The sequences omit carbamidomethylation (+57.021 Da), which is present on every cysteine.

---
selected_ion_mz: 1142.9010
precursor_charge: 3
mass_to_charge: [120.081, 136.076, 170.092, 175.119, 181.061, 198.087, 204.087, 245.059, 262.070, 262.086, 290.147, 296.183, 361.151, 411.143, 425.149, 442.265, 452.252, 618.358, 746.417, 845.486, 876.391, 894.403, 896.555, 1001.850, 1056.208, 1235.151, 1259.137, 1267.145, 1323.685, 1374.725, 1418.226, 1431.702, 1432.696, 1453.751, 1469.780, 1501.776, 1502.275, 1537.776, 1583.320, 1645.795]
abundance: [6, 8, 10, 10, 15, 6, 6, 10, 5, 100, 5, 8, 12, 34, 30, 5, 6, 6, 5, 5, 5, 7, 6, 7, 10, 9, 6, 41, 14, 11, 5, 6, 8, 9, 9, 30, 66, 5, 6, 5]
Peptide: unidentified
Precursor neutral mass: 3425.681 Da

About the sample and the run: Organism(s): Arabidopsis thaliana. Sample conditions: material: aerial parts; treatment: wind 4 m/s for 5 min; genotype: MKK1-TurboID transgenic. Spectra were acquired on Orbitrap Fusion Lumos.